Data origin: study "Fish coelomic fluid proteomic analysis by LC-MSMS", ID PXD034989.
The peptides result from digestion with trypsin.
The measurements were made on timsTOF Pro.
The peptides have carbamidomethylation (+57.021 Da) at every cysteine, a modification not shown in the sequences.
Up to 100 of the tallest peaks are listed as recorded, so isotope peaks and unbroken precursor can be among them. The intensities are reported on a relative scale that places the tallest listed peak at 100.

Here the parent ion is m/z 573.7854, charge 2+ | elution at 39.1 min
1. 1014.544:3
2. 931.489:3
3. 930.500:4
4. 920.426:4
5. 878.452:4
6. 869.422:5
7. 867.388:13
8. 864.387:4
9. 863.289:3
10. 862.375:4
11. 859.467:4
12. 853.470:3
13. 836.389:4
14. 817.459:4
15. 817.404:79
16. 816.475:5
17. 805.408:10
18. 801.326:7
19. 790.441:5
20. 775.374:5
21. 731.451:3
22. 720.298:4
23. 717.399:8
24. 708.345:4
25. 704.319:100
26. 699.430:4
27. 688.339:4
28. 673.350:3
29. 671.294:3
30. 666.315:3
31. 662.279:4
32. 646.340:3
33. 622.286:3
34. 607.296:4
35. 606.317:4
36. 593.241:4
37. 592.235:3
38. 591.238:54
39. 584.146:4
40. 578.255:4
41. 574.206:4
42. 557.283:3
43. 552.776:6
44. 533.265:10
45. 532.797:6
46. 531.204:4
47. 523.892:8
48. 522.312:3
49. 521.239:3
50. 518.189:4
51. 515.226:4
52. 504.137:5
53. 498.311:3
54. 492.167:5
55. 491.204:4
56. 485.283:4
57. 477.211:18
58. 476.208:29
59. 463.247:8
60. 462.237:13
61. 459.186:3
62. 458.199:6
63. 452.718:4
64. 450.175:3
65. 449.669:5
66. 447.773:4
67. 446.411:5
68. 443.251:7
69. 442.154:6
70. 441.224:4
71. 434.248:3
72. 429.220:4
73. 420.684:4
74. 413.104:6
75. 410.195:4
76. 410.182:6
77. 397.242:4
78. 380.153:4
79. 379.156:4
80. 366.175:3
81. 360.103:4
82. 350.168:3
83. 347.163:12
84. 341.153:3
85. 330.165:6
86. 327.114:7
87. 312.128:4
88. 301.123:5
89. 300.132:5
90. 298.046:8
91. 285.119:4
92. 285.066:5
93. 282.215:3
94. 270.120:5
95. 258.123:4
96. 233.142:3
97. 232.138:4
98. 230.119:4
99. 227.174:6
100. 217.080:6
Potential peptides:
- TDIILDEDGR (prob. 99%)
Molecular formula: C47H79N13O20
Explained intensity: 46%
Cleavages seen: 7 of 9
Assignments: b(2) = 217.080 | II internal = 227.174 | y(2) = 232.138 | b(3) = 330.165 | y(3) = 347.163 | DED internal = 360.103 | b(4) = 443.251 | y(4)-H2O = 458.199 | y(4)-NH3 = 459.186 | y(4) = 476.208 | y(4) isotope = 477.211 | y(5) = 591.238 | y(6) = 704.319 | y(7) = 817.404 | y(8) = 930.500